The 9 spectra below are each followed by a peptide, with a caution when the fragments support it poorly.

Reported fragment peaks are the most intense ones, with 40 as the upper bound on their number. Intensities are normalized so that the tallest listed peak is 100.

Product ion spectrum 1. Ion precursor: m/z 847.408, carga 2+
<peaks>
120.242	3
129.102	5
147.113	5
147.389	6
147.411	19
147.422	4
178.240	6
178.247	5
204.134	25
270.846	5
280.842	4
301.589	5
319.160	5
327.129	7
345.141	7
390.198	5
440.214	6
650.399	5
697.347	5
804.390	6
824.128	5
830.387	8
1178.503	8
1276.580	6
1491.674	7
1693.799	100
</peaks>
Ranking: unassigned

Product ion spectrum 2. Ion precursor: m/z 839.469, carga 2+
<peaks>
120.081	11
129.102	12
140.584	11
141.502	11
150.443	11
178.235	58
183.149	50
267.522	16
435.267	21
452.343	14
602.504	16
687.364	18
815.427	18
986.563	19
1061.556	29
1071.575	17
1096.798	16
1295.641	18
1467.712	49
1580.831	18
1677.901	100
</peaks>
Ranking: unidentified

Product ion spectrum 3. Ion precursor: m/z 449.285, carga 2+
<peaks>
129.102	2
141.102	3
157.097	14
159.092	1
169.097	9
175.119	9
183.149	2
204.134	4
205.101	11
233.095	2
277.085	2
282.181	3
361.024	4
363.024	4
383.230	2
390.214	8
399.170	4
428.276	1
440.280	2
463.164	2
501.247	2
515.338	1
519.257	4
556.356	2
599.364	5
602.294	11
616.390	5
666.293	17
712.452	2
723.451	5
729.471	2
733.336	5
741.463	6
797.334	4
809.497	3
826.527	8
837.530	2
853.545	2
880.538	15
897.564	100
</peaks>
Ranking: {"APLTRAIR": "45%", "APLTRALR": "45%"}
Mass alone cannot separate the I and L versions.
Assigned peaks (top candidate):
mz,ion
175.12,y1
515.34,y4
616.39,y5
729.47,y6
826.53,y7
169.10,b2
282.18,b3
383.23,b4
723.45,b7
599.36,y5-NH3
712.45,y6-NH3
809.50,y7-NH3
141.10,a2
440.28,prec-H2O^2+
897.56,prec

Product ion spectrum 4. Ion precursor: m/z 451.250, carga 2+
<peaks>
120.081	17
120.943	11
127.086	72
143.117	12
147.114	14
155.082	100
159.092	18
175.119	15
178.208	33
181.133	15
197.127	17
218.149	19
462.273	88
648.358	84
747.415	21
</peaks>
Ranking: {"GPVWPFAK": "90%"}
Modifications: none
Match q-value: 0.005
From protein: Fibrillin-1 (LOC113495750, A0A7E5VQ62)
Position in protein: 1338-1345
Assigned peaks:
mz,ion
147.11,y1
218.15,y2
462.27,y4
648.36,y5
747.42,y6
155.08,b2
127.09,a2
197.13,int(PV)
120.08,Imm-F
159.09,Imm-W

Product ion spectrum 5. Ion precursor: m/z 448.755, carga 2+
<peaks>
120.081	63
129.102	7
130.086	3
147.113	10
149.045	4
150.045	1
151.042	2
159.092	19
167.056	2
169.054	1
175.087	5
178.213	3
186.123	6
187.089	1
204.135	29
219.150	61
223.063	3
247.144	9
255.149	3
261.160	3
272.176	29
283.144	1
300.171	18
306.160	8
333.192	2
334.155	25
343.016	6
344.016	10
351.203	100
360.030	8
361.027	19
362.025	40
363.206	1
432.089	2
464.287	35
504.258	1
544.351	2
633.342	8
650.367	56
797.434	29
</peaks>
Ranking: {"VFWIFGK": "99%"}
Modifications: none
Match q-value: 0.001
From protein: T-cell immunomodulatory protein (LOC113504624, A0A7E5WQ04)
Position in protein: 166-172
Assigned peaks:
mz,ion
147.11,y1
204.14,y2
351.20,y3
464.29,y4
650.37,y5
797.43,y6
247.14,b2
129.10,y1-H2O
130.09,y1-NH3
186.12,y2-H2O
333.19,y3-H2O
633.34,y5-NH3
219.15,a2
261.16,int(IF)
272.18,int(WI-CO)
300.17,int(WI)
306.16,int(FW-CO)
334.16,int(FW)
504.26,int(WIFG)
120.08,Imm-F
159.09,Imm-W

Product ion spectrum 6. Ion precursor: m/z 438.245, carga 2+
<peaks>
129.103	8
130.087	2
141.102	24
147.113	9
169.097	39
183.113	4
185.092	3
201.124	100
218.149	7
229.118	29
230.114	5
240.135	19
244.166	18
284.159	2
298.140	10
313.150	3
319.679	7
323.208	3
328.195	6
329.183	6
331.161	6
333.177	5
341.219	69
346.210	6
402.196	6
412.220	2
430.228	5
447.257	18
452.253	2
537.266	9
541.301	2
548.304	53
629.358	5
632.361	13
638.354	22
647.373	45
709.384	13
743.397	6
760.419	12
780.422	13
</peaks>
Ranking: {"DLVTTQAK": "98%"}
Modifications: none
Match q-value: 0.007
From protein: Juvenile hormone esterase-like isoform X1 (LOC113498447, A0A7E5W0T6)
Position in protein: 274-281
Assigned peaks:
mz,ion
147.11,y1
218.15,y2
346.21,y3
447.26,y4
548.30,y5
647.37,y6
229.12,b2
129.10,y1-H2O
130.09,y1-NH3
329.18,y3-NH3
430.23,y4-NH3
629.36,y6-H2O
201.12,a2
230.11,int(TQ)
313.15,int(TTQ-H2O)
331.16,int(TTQ)
402.20,int(TTQA)

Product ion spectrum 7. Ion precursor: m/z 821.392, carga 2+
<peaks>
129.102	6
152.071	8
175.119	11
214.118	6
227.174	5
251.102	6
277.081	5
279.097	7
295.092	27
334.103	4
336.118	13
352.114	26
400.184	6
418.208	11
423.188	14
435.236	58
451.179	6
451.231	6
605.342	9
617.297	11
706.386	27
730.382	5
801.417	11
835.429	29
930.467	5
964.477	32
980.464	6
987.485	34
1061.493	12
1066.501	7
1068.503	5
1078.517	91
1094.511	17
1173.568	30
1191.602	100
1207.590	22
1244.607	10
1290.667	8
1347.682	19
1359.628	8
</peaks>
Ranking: no confident match

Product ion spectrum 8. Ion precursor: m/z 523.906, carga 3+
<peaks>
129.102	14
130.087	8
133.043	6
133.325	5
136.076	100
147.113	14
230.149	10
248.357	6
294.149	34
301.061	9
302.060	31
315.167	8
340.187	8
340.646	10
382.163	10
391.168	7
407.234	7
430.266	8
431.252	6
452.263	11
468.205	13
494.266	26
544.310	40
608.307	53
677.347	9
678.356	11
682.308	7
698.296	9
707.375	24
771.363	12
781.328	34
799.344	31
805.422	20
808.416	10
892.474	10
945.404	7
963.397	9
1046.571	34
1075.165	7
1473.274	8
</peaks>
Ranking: unknown

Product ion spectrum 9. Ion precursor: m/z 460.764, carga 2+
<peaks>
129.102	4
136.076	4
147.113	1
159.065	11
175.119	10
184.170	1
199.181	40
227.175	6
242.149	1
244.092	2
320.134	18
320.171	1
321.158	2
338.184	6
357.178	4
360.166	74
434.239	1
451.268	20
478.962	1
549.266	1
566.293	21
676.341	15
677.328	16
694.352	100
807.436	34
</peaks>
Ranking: {"IIQDLYR": "98%"}
Modifications: none
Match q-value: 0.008
From protein: Protein SMG9-like (LOC113496102, A0A7E5VRW7)
Position in protein: 355-361
Assigned peaks:
mz,ion
175.12,y1
338.18,y2
451.27,y3
566.29,y4
694.35,y5
807.44,y6
227.18,b2
320.17,y2-H2O
321.16,y2-NH3
434.24,y3-NH3
549.27,y4-NH3
676.34,y5-H2O
677.33,y5-NH3
199.18,a2
242.15,int(IQ)
244.09,int(QD)
357.18,int(IQD)
136.08,Imm-Y

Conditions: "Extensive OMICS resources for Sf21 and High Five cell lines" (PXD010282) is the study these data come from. The study covers Spodoptera frugiperda and Trichoplusia ni. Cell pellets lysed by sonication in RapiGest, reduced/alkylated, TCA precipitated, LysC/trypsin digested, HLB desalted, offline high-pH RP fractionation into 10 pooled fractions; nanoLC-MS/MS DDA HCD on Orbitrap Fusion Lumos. The peptides come from proteins digested with trypsin. Peaks come from MaxQuant's processed lists, in which most multiply charged fragments are given as 1+.